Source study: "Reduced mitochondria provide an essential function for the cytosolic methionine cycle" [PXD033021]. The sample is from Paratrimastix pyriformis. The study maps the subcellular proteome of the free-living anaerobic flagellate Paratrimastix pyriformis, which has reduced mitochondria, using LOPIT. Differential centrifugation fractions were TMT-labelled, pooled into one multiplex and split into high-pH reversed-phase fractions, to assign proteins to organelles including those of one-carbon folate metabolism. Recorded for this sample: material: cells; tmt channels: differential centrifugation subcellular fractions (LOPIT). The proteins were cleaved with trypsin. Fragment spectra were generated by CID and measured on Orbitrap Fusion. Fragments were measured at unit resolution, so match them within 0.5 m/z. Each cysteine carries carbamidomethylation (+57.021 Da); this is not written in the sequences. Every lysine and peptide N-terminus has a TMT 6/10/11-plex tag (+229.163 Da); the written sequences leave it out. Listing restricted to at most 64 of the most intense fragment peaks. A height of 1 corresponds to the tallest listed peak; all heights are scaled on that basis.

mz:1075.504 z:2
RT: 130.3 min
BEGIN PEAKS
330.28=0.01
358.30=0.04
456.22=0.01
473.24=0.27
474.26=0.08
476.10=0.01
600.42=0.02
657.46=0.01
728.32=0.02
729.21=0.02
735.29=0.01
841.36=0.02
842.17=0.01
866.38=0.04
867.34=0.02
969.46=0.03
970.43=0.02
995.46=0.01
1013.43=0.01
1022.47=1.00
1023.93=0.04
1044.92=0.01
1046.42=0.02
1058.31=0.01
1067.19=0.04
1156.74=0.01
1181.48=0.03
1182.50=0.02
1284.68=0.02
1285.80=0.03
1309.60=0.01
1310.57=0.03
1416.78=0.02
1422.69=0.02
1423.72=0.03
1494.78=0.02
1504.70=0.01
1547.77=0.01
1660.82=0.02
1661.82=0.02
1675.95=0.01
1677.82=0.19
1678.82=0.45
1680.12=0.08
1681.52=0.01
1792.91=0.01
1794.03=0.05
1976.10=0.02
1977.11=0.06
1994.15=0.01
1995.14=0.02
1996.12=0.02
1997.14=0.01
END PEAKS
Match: QDPSALQWEMMQWDR, 99%
Molecular formula: C91[13C]4H141N24[15N]O28S2; Matched intensity: 27%; Bonds covered: 6 of 14; Protein: Nudix hydrolase domain-containing protein (PAPYR_6204, A0ABQ8UFN4); Residues: 135-149; Species: Paratrimastix pyriformis; Order not fixed by the main ion series: P3-L6, W8-E9, M11-R15
Interpreted peaks: 358.30 is b1 | 473.24 is b2 | 474.26 is b2 M+1 | 735.29 is y5 | 841.36 is b6 | 842.17 is b6 M+1 | 866.38 is y6 | 867.34 is y6 M+1 | 969.46 is b7 | 970.43 is b7 M+1 | 1181.48 is y8 | 1182.50 is y8 M+1 | 1284.68 is b9 | 1677.82 is y13